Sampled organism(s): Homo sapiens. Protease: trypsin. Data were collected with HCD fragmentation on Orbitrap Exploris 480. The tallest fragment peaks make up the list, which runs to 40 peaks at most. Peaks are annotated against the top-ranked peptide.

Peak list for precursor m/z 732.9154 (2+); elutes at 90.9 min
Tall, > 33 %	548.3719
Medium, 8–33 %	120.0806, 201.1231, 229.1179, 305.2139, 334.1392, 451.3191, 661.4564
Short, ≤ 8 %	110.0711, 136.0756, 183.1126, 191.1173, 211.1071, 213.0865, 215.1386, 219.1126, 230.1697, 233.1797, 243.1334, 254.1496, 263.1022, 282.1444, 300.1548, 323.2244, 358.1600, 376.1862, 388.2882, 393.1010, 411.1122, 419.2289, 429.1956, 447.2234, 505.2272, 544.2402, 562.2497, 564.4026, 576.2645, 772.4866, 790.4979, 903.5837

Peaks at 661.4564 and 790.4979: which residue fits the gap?
The two peaks differ by 129.0415; this matches glutamate (E), residue mass 129.0426.

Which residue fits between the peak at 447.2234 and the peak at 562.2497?
Measured gap 115.0263 versus residue mass 115.0269: a match to aspartate (D).

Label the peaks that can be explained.
immonium F 120.08
internal AF-CO 191.12
a2 201.12
b2-H2O 211.11
internal LE-CO 215.14
internal AF 219.11
b2 229.12
internal LE 243.13
internal FD 263.10
b3-H2O 282.14
b3 300.15
whole tag 305.21
internal AFD 334.14
internal DLE 358.16
internal FDL 376.19
a4 419.23
b4 447.22
y1 451.32
internal FDLE 505.23
b5-H2O 544.24
y2 548.37
b5 562.25
y3 661.46
y4-H2O 772.49
y4 790.50
y5 903.58

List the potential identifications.
EVAFDLEIPK[TMTpro]
Certainty: 99%

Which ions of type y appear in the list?
y1, y2, y3, y4 and y5.

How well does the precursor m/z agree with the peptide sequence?
With a calculated m/z of 732.9171, the error comes to -2.3 ppm.

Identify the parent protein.
Inter-alpha-trypsin inhibitor heavy chain H1 (ITIH1, P19827), residues 84 to 93.